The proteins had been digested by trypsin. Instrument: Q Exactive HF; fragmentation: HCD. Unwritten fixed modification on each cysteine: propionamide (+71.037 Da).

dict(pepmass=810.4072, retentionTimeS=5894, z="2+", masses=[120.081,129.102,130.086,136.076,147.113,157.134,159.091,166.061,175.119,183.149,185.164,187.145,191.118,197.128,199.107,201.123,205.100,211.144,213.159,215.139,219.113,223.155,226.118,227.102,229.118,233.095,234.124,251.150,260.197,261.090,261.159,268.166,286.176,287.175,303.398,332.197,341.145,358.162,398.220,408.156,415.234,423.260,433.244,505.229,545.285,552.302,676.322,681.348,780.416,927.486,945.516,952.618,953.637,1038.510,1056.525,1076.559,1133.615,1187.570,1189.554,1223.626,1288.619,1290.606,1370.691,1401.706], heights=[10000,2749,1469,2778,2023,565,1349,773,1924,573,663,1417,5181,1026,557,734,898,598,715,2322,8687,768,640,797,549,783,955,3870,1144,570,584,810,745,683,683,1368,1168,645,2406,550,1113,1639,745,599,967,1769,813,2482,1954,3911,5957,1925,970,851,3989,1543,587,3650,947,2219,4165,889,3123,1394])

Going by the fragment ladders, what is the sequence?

The precursor at m/z 810.4072 with charge 2+ has a neutral mass of 1618.800 Da.

y-ion ladder, read starting at the C-terminus, from H2O plus a proton (19.018):
y1 147.113: +128.095 = K
y2 260.197: +113.084 = L/I
y3 423.260: +163.063 = Y
y4 552.302: +129.042 = E
y5 681.348: +129.046 = E
y6 780.416: +99.068 = V
y7 927.486: +147.070 = F
y8 1056.525: +129.039 = E
y9 1187.570: +131.045 = M
y10 1288.619: +101.049 = T
y11 1401.706: +113.087 = L/I
From the final y ion to the whole peptide (MH+): 218.10 = a gap that could be A + F

Here is the b series, read from the N-terminus and starting from a proton (1.007):
b2 219.113: +218.106 = a gap that could be A + F
b3 332.197: +113.084 = L/I
b4 433.244: +101.047 = T

The steps fix (218.106 Da)LTMEFVEEYLK, where a mass stands for residues that they leave open. L is written for L/I.

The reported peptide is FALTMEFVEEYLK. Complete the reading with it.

218.106 Da is FA, whose residues add up to 218.106.
Peptide mass: 1618.795 Da (calculated).

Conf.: 0.99
Interpreted peaks: [(147.113, "y1"), (260.197, "y2"), (423.260, "y3"), (552.302, "y4"), (681.348, "y5"), (780.416, "y6"), (927.486, "y7"), (1056.525, "y8"), (1187.570, "y9"), (1288.619, "y10"), (1401.706, "y11"), (219.113, "b2"), (332.197, "b3"), (433.244, "b4"), (129.102, "y1-H2O"), (130.086, "y1-NH3"), (1038.510, "y8-H2O"), (415.234, "b4-H2O"), (191.118, "a2"), (187.145, "int(LT-CO)"), (197.128, "int(LT-H2O)"), (201.123, "int(VE-CO)"), (205.100, "int(TM-CO)"), (215.139, "int(LT)"), (229.118, "int(VE)"), (233.095, "int(TM)"), (261.090, "int(ME)"), (268.166, "int(ALT-H2O)"), (286.176, "int(ALT)"), (358.162, "int(VEE)"), (505.229, "int(EFVE)"), (120.081, "imm F"), (136.076, "imm Y")]